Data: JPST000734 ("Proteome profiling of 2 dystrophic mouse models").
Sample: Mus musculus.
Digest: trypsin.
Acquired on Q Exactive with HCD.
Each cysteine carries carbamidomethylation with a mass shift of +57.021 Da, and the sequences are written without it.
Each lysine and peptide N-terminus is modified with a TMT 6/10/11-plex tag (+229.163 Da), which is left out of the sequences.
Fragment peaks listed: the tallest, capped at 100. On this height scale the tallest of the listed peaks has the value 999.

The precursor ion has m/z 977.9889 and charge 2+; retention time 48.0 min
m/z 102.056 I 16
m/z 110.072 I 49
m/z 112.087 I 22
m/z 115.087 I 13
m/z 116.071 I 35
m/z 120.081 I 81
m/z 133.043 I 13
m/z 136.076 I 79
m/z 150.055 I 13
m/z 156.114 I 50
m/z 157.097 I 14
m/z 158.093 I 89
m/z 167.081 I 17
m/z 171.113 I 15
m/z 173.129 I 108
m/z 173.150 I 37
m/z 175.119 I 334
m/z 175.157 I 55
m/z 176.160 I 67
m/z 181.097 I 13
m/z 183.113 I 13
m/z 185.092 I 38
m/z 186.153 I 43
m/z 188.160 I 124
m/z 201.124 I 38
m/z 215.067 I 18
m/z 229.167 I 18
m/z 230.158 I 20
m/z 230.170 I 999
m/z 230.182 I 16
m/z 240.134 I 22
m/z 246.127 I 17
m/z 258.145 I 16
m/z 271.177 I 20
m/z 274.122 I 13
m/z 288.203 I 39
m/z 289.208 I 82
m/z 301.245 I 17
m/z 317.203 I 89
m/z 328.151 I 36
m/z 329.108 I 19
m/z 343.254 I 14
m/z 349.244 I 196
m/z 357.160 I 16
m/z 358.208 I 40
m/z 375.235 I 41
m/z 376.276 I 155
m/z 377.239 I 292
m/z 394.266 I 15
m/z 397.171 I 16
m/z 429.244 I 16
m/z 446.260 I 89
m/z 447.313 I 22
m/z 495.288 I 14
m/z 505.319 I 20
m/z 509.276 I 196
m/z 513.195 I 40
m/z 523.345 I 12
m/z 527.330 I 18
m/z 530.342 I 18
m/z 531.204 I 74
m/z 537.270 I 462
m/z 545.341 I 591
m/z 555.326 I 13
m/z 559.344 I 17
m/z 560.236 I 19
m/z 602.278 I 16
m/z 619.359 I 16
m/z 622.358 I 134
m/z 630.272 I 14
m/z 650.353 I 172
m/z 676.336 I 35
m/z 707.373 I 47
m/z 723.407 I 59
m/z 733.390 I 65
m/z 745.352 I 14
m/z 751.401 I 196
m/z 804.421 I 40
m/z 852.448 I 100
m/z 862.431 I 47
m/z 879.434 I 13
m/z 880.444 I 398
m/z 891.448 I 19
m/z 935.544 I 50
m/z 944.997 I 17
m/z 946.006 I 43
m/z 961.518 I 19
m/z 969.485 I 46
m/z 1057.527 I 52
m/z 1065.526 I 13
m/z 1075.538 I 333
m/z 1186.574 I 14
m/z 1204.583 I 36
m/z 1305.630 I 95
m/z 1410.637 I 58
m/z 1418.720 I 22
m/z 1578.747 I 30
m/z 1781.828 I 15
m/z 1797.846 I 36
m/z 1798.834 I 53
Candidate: FCLTEPSSGSDVASIR (prob. 0.99)
PTMs: only the fixed ones; Formula: C80[13C]4H136N21[15N]O29S; Calculated mass: 1953.9669 Da; Precursor error: -1.9 ppm; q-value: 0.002; Taxon: Mus musculus; Precursor neutral mass: 1953.963 Da; Specificity: one end was not made by the enzyme; Residues whose order the peaks leave open: P6-S7, G9-D11, V12-A13
Ion assignments: {"230.170": "whole tag", "545.341": "y5", "537.270": "b2", "880.444": "b5", "175.119": "y1", "1075.538": "y11", "377.239": "b1", "349.244": "a1", "509.276": "a2", "751.401": "b4", "650.353": "b3", "622.358": "a3", "173.129": "internal-SI-CO", "852.448": "a5", "1305.630": "y13", "158.093": "y1-NH3", "120.081": "immonium F", "531.204": "internal-PSSGSD", "733.390": "b4-H2O", "723.407": "a4", "1410.637": "b11", "1057.527": "y11-H2O", "862.431": "b5-H2O", "969.485": "prec-NH3++", "375.235": "y3", "358.208": "y3-NH3", "804.421": "y8", "288.203": "y2", "185.092": "internal-PS", "201.124": "internal-SI", "1204.583": "y12", "328.151": "internal-TEP", "1578.747": "y15", "112.087": "immonium R-NH3", "1418.720": "y14", "240.134": "internal-VAS-H2O", "271.177": "y2-NH3", "891.448": "y9", "527.330": "y5-H2O", "246.127": "internal-CL-CO", "167.081": "internal-PS-H2O", "258.145": "internal-VAS", "429.244": "y4-NH3", "102.056": "immonium E", "171.113": "internal-VA", "1186.574": "y12-H2O", "157.097": "internal-PS-CO", "133.043": "immonium C(cam)", "274.122": "internal-CL", "183.113": "internal-SI-H2O"}